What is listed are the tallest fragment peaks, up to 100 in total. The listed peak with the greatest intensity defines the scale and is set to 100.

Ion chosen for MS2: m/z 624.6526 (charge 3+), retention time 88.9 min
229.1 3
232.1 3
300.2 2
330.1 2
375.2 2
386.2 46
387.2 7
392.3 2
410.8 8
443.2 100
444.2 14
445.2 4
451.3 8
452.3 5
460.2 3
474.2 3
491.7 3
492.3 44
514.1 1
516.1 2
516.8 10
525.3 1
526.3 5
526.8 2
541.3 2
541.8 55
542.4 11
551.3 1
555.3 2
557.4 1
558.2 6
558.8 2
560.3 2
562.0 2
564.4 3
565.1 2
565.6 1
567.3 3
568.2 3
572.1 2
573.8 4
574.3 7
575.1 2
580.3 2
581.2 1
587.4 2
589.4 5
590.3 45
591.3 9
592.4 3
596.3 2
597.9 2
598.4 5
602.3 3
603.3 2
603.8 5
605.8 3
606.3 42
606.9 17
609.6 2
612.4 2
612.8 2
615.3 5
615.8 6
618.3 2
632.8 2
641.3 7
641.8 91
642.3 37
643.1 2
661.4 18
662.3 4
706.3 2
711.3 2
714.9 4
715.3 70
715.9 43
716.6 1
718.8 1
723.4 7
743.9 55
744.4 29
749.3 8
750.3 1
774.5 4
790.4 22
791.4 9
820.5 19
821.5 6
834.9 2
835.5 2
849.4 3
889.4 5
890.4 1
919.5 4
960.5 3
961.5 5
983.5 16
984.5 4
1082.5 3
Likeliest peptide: [+304.2071]-DSIEAYVEAFGPGGR
Confidence: near certain
Modifications: a TMTpro tag on the N-terminus | Molecular formula: C77[13C]7H127N19[15N]2O27 | Source protein: DeoR-family transcriptional regulator (KY5_1439c, A0A291Q4N6) | Observed mass: 1870.936 Da | Stretches of unproven order: D1-E4, P12-G13
Interpreted peaks:
443.2 → y_5
641.8 → b_9^2+
715.3 → b_10^2+
541.8 → b_7^2+
743.9 → b_11^2+
386.2 → y_4
590.3 → y_6
492.3 → b_6^2+
606.3 → b_8^2+
790.4 → y_8
820.5 → b_5
661.4 → y_7
983.5 → b_6
444.2 → y_5 isotope
591.3 → y_6 isotope
791.4 → y_8 isotope
749.3 → b_4
387.2 → y_4 isotope
821.5 → b_5 isotope
889.4 → y_9
662.3 → y_7 isotope
984.5 → b_6 isotope
1082.5 → b_7
849.4 → b_14^2+
232.1 → y_2
602.3 → b_3-18
890.4 → y_9 isotope
750.3 → b_4 isotope

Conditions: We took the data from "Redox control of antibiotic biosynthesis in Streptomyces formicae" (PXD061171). Biological source: Streptomyces formicae. Sample details: material: whole-cell biomass; medium: SFM agar; time: 5 days growth. Enzymatic digestion was performed using trypsin. Fragmentation by CID; spectra measured on Orbitrap Eclipse. Fragment tolerance: 0.5 m/z.